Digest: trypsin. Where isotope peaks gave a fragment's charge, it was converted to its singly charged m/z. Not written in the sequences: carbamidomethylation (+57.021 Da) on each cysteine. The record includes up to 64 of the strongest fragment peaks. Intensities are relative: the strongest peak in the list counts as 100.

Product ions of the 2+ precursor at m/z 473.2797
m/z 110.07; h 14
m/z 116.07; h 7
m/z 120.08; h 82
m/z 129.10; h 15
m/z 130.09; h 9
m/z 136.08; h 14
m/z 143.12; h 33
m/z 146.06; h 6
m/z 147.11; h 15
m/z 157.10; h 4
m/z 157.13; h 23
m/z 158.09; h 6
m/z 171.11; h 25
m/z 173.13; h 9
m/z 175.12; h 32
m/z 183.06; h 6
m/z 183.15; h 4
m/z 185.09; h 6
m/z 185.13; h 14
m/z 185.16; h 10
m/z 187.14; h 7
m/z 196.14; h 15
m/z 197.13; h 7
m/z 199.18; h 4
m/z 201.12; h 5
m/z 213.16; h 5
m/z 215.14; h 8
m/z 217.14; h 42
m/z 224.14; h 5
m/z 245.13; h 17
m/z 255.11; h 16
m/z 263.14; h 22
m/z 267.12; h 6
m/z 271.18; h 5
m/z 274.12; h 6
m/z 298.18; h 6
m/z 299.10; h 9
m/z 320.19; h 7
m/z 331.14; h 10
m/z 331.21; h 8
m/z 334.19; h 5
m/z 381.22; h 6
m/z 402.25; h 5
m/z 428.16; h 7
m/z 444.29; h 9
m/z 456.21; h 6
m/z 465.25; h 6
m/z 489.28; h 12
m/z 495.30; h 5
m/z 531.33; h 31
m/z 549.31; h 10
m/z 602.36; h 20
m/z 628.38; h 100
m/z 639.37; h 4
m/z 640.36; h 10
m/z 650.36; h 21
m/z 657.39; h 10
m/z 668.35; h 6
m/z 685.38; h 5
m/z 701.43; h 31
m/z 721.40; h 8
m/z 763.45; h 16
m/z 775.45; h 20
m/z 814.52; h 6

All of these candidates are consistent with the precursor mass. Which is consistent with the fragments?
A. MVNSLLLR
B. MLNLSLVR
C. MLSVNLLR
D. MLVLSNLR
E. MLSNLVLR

Option D.

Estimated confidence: confident
Fragment matches:
y1: 175.12
y3: 402.25
y4: 489.28
y5: 602.36
y6: 701.43
y7: 814.52
b2: 245.13
y1-NH3: 158.09
y2-NH3: 271.18
b6-H2O: 640.36
a2: 217.14